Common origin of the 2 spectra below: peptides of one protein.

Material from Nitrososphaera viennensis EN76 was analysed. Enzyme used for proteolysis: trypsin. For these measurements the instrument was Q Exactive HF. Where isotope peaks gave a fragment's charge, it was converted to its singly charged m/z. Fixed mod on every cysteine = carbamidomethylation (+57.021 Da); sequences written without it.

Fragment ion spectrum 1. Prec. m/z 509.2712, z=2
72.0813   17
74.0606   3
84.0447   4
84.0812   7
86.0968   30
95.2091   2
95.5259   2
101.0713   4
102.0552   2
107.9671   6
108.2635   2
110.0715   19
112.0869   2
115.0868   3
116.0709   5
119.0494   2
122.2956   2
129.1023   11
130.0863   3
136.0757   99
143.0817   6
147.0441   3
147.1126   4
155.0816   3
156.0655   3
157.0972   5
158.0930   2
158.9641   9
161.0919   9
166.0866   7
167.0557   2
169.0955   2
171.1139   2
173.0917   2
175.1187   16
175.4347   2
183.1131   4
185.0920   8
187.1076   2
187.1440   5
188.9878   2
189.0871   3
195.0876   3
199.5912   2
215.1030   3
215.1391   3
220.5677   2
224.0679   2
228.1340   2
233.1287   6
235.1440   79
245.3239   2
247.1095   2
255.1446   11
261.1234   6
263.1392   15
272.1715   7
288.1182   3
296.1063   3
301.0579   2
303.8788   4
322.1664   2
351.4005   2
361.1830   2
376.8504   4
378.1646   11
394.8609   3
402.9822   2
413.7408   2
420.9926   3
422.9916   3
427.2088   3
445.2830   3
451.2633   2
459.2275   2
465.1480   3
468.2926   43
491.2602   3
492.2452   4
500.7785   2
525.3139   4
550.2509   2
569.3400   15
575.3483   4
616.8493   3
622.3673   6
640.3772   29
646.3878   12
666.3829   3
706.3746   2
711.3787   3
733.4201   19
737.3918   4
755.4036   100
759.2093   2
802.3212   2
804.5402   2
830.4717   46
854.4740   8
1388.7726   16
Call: YVDATPVPR [99%]
Annotation: 72.0813 -> immonium V, 74.0606 -> immonium T, 112.0869 -> immonium R-NH3, 136.0757 -> immonium Y, 155.0816 -> int AT-H2O, 158.0930 -> y1-NH3, 173.0917 -> int AT, 175.1187 -> y1, 187.1076 -> int VD-CO, 215.1030 -> int VD, 235.1440 -> a2, 255.1446 -> y2-NH3, 263.1392 -> b2, 272.1715 -> y2, 288.1182 -> int DAT, 378.1646 -> b3, 451.2633 -> y4-NH3, 468.2926 -> y4, 550.2509 -> b5, 569.3400 -> y5, 622.3673 -> y6-H2O, 640.3772 -> y6, 737.3918 -> y7-H2O, 755.4036 -> y7, 854.4740 -> y8

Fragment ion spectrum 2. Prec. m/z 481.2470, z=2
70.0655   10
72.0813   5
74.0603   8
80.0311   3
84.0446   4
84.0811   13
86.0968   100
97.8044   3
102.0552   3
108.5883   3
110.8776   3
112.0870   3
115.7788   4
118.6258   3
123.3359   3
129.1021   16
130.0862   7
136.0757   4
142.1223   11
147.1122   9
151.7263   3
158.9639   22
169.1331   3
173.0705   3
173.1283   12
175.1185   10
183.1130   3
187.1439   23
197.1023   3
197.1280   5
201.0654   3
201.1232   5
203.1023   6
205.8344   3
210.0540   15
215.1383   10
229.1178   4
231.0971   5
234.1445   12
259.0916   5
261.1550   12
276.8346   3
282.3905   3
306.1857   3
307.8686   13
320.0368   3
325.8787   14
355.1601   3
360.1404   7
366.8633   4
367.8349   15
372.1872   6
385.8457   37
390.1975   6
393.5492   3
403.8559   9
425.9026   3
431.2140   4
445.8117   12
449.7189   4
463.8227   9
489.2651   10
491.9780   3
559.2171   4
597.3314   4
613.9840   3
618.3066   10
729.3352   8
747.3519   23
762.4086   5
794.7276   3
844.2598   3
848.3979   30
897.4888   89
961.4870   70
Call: ITEEVENK [99%]
Annotation: 72.0813 -> immonium V, 74.0603 -> immonium T, 84.0446 -> immonium E-H2O, 84.0811 -> immonium K-NH3, 86.0968 -> immonium L/I, 102.0552 -> immonium E, 129.1021 -> y1-H2O, 130.0862 -> y1-NH3, 147.1122 -> y1, 187.1439 -> a2, 197.1280 -> b2-H2O, 215.1383 -> b2, 261.1550 -> y2, 360.1404 -> int TEE, 372.1872 -> y3-H2O, 390.1975 -> y3, 489.2651 -> y4, 618.3066 -> y5, 729.3352 -> y6-H2O, 747.3519 -> y6, 848.3979 -> y7, 961.4870 -> parent

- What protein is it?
  Putative anaerobic ribonucleoside-triphosphate reductase (NVIE_020280, A0A060HM85).

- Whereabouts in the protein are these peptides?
  ITEEVENK (158-165), YVDATPVPR (391-399).

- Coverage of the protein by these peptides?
  They cover 17 of 711 residues (2%).